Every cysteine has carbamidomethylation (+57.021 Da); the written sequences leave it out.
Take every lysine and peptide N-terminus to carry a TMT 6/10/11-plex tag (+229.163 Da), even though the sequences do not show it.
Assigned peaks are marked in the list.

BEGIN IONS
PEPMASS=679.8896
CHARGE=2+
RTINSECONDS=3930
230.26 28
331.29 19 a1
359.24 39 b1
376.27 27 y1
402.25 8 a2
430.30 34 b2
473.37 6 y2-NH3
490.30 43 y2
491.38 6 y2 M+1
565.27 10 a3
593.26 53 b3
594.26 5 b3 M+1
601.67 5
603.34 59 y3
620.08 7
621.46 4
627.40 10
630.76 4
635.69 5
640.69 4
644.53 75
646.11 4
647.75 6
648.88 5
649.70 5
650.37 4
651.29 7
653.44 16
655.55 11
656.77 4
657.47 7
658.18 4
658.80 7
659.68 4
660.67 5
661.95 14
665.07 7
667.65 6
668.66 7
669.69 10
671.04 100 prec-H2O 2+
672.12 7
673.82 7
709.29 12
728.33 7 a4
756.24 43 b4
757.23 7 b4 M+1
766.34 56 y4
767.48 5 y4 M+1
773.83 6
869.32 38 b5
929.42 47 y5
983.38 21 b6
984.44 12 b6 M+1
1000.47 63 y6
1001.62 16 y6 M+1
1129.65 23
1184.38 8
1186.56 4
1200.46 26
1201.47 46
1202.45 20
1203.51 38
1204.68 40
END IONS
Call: EAYYLNK
Probability: 99%
Intensity explained: 59%
Bond coverage: 6 of 6
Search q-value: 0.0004
Source protein: Protein bicaudal D homolog 1 (Bicd1, Q8BR07)
Protein positions: 102-108
Organism: Mus musculus
Precursor neutral mass: 1357.765 Da

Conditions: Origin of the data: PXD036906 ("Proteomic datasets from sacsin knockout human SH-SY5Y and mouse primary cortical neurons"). Taxon: Mus musculus. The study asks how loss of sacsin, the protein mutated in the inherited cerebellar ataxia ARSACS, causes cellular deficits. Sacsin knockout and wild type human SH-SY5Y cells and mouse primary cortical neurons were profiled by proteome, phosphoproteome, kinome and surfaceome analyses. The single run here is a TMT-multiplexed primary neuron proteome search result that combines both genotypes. The protein sample was treated with trypsin for digestion. Dissociation method: CID. Expect fragment mass errors of up to 0.5 m/z.